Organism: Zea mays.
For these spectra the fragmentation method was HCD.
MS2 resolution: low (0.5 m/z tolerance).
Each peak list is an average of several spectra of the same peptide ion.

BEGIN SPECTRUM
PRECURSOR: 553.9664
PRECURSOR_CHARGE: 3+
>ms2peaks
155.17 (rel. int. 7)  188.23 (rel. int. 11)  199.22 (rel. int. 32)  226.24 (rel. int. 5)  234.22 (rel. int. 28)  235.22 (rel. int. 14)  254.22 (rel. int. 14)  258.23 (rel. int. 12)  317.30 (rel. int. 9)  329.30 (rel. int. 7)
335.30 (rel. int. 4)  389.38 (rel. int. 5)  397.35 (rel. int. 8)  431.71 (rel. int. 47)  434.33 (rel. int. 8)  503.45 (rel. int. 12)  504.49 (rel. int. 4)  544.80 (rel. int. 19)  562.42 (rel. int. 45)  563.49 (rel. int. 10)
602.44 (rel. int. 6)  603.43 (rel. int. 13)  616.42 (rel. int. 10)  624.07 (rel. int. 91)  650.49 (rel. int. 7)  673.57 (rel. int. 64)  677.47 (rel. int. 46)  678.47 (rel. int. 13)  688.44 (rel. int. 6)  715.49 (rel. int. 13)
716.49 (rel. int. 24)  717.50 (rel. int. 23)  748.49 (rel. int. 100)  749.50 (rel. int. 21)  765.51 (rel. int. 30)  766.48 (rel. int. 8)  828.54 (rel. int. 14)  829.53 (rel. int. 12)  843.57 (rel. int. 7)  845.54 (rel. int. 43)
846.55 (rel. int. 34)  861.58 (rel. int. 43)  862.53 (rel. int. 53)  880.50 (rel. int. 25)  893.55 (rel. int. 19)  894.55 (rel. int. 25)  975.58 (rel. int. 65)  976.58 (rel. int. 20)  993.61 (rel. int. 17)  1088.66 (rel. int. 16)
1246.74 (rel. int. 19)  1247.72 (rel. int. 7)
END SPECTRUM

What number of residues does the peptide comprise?
15 amino acid residues.

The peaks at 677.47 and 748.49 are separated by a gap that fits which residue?
The distance between the peaks is 71.02, which fits the residue mass of alanine (A), 71.04.

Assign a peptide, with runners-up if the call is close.
TNVVGTLNLADVC(cam)RK
Confidence: 99%

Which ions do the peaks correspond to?
mz,ion
188.23,a2
199.22,b2-NH3
431.71,y7^2+
544.80,y9^2+
562.42,y4
563.49,y4 isotope
624.07,y11^2+
673.57,y12^2+
677.47,y5
678.47,y5 isotope
748.49,y6
749.50,y6 isotope
843.57,y7-H2O
861.58,y7
894.55,b9-H2O
975.58,y8
976.58,y8 isotope
1088.66,y9
1246.74,y11
1247.72,y11 isotope

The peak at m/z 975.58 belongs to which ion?
m/z 975.58 = y8; the last 8 residues (NLADVCRK), charge 1+.